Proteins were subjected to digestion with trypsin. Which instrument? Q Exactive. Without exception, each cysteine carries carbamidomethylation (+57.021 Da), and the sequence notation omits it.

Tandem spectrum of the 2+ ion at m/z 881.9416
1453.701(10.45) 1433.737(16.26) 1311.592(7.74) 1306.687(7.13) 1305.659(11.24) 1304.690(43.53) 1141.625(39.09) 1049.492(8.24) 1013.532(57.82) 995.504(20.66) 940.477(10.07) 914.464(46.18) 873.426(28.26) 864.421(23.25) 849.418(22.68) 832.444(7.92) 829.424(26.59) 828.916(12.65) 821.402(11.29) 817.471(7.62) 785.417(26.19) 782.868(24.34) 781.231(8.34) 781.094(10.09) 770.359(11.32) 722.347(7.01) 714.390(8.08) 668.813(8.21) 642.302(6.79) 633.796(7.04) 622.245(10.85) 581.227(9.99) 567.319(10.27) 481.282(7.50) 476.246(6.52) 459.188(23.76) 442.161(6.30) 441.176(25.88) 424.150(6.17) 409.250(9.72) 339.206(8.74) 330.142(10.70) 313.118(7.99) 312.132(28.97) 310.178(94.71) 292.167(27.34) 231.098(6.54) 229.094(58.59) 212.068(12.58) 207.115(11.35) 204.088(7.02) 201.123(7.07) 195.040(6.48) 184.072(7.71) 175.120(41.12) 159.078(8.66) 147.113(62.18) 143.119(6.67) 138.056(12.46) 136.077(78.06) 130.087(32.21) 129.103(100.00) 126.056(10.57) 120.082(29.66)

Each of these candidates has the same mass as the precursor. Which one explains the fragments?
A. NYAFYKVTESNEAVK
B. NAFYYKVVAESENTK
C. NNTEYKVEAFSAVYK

C: NNTEYKVEAFSAVYK. b and y ions that find a matching peak: 1 for A, 1 for B and 19 for C.

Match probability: 99%
Ions assigned: 129.103 (y1-H2O) | 310.178 (y2) | 136.077 (imm. Y) | 147.113 (y1) | 229.094 (b2) | 1013.532 (y9) | 914.464 (y8) | 1304.690 (y11) | 1141.625 (y10) | 130.087 (y1-NH3) | 120.082 (imm. F) | 312.132 (b3-H2O) | 873.426 (prec-NH3^2) | 292.167 (y2-H2O) | 785.417 (y7) | 441.176 (b4-H2O) | 459.188 (b4) | 849.418 (b7) | 1433.737 (y12) | 212.068 (b2-NH3) | 622.245 (b5) | 330.142 (b3) | 1453.701 (b13) | 567.319 (y5) | 409.250 (y3) | 159.078 (internal-SA) | 1049.492 (b9) | 668.813 (b12-H2O^2) | 714.390 (y6) | 313.118 (b3-NH3) | 633.796 (b11-NH3^2) | 642.302 (b11^2) | 231.098 (internal-TE) | 442.161 (b4-NH3)